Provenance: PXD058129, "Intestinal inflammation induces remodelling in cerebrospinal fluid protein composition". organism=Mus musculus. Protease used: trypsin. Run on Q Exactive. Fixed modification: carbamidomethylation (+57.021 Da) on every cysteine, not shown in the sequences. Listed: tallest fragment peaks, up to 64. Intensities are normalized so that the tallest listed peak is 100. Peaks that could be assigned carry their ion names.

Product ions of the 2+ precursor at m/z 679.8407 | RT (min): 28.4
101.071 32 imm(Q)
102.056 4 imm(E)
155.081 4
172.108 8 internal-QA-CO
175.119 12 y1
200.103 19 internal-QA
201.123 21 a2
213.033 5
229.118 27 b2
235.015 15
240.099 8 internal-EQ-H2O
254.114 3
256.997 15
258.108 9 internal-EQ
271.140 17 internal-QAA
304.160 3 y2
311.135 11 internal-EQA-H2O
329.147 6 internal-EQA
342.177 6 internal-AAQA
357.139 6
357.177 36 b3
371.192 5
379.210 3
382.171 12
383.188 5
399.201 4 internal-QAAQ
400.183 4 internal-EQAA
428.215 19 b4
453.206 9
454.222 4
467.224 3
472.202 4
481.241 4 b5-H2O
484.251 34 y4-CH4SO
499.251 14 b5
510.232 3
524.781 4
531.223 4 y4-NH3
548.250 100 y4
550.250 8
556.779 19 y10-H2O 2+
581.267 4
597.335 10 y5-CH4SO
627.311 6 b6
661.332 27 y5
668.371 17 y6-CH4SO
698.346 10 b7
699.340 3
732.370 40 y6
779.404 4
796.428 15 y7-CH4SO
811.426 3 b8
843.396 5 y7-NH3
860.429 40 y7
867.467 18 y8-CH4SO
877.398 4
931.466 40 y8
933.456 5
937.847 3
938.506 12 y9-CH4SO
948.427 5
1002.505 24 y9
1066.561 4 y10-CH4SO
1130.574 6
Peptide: VEQAAQAIPM[Oxidation]ER
How sure: very strong
Formula: C56H95N17O20S
Monoisotopic mass: 1357.6660 Da
Explained intensity: 83%
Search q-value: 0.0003
From protein: Amyloid beta precursor like protein 1 (Aplp1, Q03157)
Residues the ladder does not order: V1-E2, P9-M10